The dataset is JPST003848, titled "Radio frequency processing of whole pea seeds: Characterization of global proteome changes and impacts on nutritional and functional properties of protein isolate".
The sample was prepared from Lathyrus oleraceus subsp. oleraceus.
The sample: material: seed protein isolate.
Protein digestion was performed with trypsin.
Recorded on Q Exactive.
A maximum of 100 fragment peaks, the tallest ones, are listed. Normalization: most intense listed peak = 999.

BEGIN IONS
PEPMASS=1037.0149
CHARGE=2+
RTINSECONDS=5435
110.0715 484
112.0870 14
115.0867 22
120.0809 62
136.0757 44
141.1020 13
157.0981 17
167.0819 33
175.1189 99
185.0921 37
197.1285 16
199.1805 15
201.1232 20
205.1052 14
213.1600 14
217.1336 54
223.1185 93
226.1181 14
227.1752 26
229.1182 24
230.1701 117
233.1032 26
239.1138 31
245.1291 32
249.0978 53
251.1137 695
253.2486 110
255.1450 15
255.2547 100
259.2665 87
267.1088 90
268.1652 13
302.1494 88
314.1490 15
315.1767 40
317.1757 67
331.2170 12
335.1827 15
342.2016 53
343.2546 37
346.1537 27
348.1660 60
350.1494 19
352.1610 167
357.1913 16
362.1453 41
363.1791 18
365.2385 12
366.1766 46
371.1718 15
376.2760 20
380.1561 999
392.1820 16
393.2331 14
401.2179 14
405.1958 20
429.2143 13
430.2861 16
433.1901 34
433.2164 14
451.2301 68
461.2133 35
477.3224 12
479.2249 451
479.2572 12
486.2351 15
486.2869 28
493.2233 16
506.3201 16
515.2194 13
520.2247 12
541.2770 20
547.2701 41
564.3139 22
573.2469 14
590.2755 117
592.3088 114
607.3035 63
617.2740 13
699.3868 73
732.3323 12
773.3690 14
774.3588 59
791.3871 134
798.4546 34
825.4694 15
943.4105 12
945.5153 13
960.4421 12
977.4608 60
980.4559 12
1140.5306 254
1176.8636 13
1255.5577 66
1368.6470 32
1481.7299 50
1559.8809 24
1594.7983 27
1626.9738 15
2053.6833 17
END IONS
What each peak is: y(1) +R (175.1189), y(3) +GM (363.1791), y(5) +PF (607.3035), y(7) +PS (791.3871), y(8) +W (977.4608), y(9) +Y (1140.5306), y(10) +D (1255.5577), y(11) +L (1368.6470), y(12) +L (1481.7299), y(13) +I (1594.7983), b(2) +[Acetyl]-AH (251.1137), b(3) +E (380.1561), b(4) +V (479.2249), b(5) +I (592.3088), y(3)-NH3 (346.1537), y(4)-NH3 (493.2233), y(5)-NH3 (590.2755), y(7)-H2O (773.3690), y(7)-NH3 (774.3588), y(8)-NH3 (960.4421), b(2)-H2O (233.1032), b(3)-H2O (362.1453), b(4)-H2O (461.2133), a(2) (223.1185), a(3) (352.1610), a(4) (451.2301), a(5) (564.3139), int PS-CO (157.0981), int PS-H2O (167.0819), int PS (185.0921), int IL-CO (199.1805), int EV-CO (201.1232), int VI (213.1600), int PF-CO (217.1336), int IL (227.1752), int EV (229.1182), int HE-CO (239.1138), int PF (245.1291), int HE-H2O (249.0978), int HE (267.1088), int PFG (302.1494), int EVI (342.2016), int HEV-H2O (348.1660), int YW (350.1494), int HEV (366.1766), int WPS (371.1718), int LDY (392.1820), int PSPF (429.2143), int PFGM (433.1901), int PSPFG (486.2351), int PSPFGM (617.2740), imm. H (110.0715), imm. R-NH3 (112.0870), imm. F (120.0809), imm. Y (136.0757)
Leading candidate: [Acetyl]-AHEVILLDYWPSPFGMR
Certainty: very high, 99%
Monoisotopic mass: 2072.0190 Da
Bonds covered: 12 of 16
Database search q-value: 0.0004
Observed mass: 2072.015 Da
Residues the ladder does not order: A1-H2, P11-S12, P13-F14, G15-M16